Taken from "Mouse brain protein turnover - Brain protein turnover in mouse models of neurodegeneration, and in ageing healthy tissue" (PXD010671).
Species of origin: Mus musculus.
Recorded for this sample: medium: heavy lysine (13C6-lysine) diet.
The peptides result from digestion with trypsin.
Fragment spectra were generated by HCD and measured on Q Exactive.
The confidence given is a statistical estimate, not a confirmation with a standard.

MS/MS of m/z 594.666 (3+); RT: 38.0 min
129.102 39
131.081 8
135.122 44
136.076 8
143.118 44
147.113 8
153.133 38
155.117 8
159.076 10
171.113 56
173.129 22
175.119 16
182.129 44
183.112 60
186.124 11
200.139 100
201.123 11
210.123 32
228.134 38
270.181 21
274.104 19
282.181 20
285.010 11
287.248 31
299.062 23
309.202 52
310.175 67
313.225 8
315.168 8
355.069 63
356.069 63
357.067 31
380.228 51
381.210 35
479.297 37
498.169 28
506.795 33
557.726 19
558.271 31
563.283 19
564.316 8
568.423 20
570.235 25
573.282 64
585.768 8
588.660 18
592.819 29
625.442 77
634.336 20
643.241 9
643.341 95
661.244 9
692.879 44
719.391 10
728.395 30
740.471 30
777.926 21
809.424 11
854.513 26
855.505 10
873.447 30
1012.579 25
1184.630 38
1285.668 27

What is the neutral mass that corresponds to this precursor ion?
By the relation M = (m/z − 1.00728) × 3, M is 1780.976 Da.

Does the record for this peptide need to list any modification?
Yes. To be listed: a heavy SILAC label on K17 and a heavy SILAC label on K18.

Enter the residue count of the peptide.
Its length is 18 residues.

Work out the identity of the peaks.
m/z 153.133: y1
m/z 287.248: y2
m/z 568.423: y5
m/z 625.442: y6
m/z 313.225: y6(2+)
m/z 740.471: y7
m/z 854.513: y8
m/z 1012.579: y10
m/z 506.795: y10(2+)
m/z 1184.630: y12
m/z 592.819: y12(2+)
m/z 1285.668: y13
m/z 643.341: y13(2+)
m/z 692.879: y14(2+)
m/z 728.395: y15(2+)
m/z 777.926: y16(2+)
m/z 228.134: b2
m/z 135.122: y1-H2O
m/z 634.336: y13-H2O(2+)
m/z 719.391: y15-H2O(2+)
m/z 210.123: b2-H2O
m/z 310.175: b3-NH3
m/z 380.228: b4-H2O
m/z 381.210: b4-NH3
m/z 479.297: b5-H2O
m/z 809.424: b9-H2O
m/z 200.139: a2
m/z 588.660: parent-H2O(3+)
m/z 131.081: int. TG-CO
m/z 143.118: int. VA-CO
m/z 159.076: int. TG
m/z 171.113: int. VA
m/z 173.129: int. VT-CO
m/z 183.112: int. VT-H2O
m/z 201.123: int. VT
m/z 270.181: int. VVA
m/z 274.104: int. TGD
m/z 282.181: int. PAL

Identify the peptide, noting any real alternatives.
QVVAVTGDGTNDGPALK[+6.0201]K[+6.0201] (almost certain, 99%)

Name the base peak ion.
m/z 200.139, ion a2, the first 2 residues (QV), charge 1+, minus CO.

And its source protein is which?
Plasma membrane calcium-transporting ATPase 2 (Atp2b2, Q9R0K7), residues 768 to 785; the same sequence is also encoded elsewhere (other genes: 3).

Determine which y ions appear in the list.
y1, y2, y5, y6, y7, y8, y10, y12, y13, y14, y15 and y16.